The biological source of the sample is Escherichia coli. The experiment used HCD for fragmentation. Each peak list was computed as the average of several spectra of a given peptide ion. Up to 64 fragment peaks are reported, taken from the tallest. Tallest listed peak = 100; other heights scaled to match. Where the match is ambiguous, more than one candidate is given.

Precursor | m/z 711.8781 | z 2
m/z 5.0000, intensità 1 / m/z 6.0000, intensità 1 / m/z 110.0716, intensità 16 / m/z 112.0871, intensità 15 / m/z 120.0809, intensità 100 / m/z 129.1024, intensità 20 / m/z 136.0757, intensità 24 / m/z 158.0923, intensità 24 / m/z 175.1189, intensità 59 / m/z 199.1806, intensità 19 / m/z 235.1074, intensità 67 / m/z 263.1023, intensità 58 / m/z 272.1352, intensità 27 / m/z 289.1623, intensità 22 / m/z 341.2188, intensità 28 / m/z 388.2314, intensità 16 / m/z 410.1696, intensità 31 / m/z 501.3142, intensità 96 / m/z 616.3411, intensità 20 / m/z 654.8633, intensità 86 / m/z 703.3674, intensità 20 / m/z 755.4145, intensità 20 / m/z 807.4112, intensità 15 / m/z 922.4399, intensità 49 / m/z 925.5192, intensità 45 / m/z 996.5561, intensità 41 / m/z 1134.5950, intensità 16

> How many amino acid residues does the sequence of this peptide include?
Its length is 13 residues.

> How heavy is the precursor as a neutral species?
1421.742 Da, found by subtracting 1.00728 from the m/z and multiplying the difference by 2.

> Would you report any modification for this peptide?
No modification to report.

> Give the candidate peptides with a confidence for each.
DFFAGIRDIVGGR - confident, 99%

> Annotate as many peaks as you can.
immonium R-NH3 (112.0871) | immonium F (120.0809) | y_1-NH3 (158.0923) | y_1 (175.1189) | a_2 (235.1074) | b_2 (263.1023) | y_3-NH3 (272.1352) | y_3 (289.1623) | y_4 (388.2314) | b_3 (410.1696) | y_5 (501.3142) | y_6 (616.3411) | parent-NH3 2+ (703.3674) | y_7-NH3 (755.4145) | b_7 (807.4112) | b_8 (922.4399) | y_9-NH3 (925.5192) | y_10-NH3 (996.5561) | b_10 (1134.5950)

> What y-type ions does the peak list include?
y1, y3, y4, y5 and y6.

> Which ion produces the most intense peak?
m/z 120.0809: immonium F, the immonium ion of phenylalanine.